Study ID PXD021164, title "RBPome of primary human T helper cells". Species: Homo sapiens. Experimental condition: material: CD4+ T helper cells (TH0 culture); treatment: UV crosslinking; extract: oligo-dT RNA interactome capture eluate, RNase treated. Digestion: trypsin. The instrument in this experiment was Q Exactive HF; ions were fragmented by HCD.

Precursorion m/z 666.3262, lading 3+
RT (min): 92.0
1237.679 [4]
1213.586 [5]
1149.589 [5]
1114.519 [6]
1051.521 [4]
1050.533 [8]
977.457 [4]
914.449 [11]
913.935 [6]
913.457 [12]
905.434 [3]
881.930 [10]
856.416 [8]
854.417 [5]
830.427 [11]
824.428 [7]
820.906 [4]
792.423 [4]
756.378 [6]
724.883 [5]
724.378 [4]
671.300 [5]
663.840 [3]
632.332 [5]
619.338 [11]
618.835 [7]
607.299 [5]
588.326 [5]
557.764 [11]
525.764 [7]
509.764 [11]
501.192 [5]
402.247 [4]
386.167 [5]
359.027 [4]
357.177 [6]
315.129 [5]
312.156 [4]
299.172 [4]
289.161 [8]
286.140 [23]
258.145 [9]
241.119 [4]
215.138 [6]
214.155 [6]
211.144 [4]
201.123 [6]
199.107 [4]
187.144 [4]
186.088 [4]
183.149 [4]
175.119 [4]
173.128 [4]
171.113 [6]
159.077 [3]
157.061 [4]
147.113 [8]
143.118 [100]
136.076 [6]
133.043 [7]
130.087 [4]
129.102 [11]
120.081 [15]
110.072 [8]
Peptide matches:
  (+57.02)-LDAENAIVHM(+15.99)GGQWLGGR [80%]
Interpreted peaks: imm(H) 110.072, a1 143.118, b1 171.113, y1 175.119, int(NA) 186.088, a2 258.145, b2 286.140, y3 289.161, int(NAI) 299.172, int(AEN) 315.129, b3 357.177, int(AENA) 386.167, y4 402.247, y10-CH4SO++ 525.764, y10++ 557.764, y5 588.326, y11++ 607.299, y12++ 663.840, b6 671.300, y14-CH4SO++ 724.378, y14-CH4SO++ M+1 724.883, y14++ 756.378, y15++ 820.906, y8 830.427, y16++ 856.416, y17-CH4SO++ 881.930, y17++ 913.935, y9 977.457, y10 1114.519, y11-CH4SO 1149.589, y11 1213.586